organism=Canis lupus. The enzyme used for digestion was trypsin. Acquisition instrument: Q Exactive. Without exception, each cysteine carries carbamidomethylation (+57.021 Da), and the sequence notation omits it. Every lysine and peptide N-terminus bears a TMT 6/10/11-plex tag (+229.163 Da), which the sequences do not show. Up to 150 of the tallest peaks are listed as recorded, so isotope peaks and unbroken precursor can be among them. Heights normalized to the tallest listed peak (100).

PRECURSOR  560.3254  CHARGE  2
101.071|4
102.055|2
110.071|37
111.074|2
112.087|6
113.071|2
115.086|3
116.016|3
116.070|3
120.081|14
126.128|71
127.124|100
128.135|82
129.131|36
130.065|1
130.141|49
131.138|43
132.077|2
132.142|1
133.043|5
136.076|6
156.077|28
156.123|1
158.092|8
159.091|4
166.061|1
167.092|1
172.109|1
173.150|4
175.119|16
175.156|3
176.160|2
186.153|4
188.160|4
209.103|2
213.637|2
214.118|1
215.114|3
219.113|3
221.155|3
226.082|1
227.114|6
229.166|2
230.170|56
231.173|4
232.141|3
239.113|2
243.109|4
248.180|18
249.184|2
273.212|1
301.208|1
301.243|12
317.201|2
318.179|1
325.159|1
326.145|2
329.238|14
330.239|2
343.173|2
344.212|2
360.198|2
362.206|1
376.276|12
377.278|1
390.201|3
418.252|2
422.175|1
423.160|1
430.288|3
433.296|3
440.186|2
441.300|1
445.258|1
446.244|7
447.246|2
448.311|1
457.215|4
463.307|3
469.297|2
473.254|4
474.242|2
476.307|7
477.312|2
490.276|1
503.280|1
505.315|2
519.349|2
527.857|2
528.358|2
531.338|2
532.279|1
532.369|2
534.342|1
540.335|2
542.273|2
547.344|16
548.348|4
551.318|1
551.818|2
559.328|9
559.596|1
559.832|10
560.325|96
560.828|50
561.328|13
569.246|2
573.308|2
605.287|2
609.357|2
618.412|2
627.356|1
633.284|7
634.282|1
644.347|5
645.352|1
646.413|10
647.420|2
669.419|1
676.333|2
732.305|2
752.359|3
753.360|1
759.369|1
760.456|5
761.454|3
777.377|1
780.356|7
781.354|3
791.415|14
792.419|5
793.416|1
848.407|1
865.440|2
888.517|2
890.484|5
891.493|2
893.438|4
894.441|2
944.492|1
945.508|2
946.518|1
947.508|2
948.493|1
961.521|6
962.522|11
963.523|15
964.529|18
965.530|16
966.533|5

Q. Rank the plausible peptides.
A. VFAVNQGR
Assignment confidence: confident

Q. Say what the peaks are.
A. 175.119 -> y1 | 232.141 -> y2 | 360.198 -> y3 | 474.242 -> y4 | 573.308 -> y5 | 644.347 -> y6 | 791.415 -> y7 | 329.238 -> b1 | 476.307 -> b2 | 547.344 -> b3 | 646.413 -> b4 | 760.456 -> b5 | 888.517 -> b6 | 158.092 -> y1-NH3 | 215.114 -> y2-NH3 | 343.173 -> y3-NH3 | 457.215 -> y4-NH3 | 301.243 -> a1 | 448.311 -> a2 | 519.349 -> a3 | 551.318 -> prec-H2O 2+ | 551.818 -> prec-NH3 2+ | 560.325 -> prec 2+ | 318.179 -> internal-FAV | 101.071 -> immonium Q | 112.087 -> immonium R-NH3 | 120.081 -> immonium F | 230.170 -> tag ion | 126.128 -> reporter ion | 127.124 -> reporter ion | 128.135 -> reporter ion | 129.131 -> reporter ion | 130.141 -> reporter ion | 131.138 -> reporter ion | 132.142 -> reporter ion 13C | 231.173 -> tag ion 13C | 330.239 -> b1 13C | 477.312 -> b2 13C | 548.348 -> b3 13C | 560.828 -> prec 2+ 13C | 561.328 -> prec 2+ 13C2 | 645.352 -> y6 13C | 647.420 -> b4 13C | 761.454 -> b5 13C | 792.419 -> y7 13C | 793.416 -> y7 13C2